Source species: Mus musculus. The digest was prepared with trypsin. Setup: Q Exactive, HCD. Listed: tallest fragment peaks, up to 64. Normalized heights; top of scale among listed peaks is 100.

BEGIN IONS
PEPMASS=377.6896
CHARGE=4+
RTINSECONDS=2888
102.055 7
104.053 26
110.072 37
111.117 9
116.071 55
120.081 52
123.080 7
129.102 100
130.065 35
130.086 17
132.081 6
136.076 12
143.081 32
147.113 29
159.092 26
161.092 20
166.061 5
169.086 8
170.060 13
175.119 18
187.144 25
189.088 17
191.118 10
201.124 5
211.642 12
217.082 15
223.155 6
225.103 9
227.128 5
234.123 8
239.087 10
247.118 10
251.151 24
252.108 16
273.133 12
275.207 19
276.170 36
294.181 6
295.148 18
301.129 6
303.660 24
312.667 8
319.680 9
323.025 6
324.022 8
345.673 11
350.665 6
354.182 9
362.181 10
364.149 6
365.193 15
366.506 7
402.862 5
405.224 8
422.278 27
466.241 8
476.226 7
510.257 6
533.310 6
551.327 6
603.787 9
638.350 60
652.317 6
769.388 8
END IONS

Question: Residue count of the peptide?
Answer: It has 12 residues.

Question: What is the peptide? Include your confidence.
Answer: STLHNWMSEFKK [0.99]

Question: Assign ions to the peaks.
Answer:
imm E: 102.055
imm M: 104.053
imm H: 110.072
imm F: 120.081
y1-H2O: 129.102
y1-NH3: 130.086
y1: 147.113
imm W: 159.092
a2: 161.092
b2: 189.088
y3^2: 211.642
y2: 275.207
y5^2: 319.680
int(SEF): 364.149
int(LHN): 365.193
y9^3: 402.862
y3: 422.278
int(TLHN): 466.241
y4-H2O: 533.310
y4: 551.327
y9^2: 603.787
y5: 638.350
y6: 769.388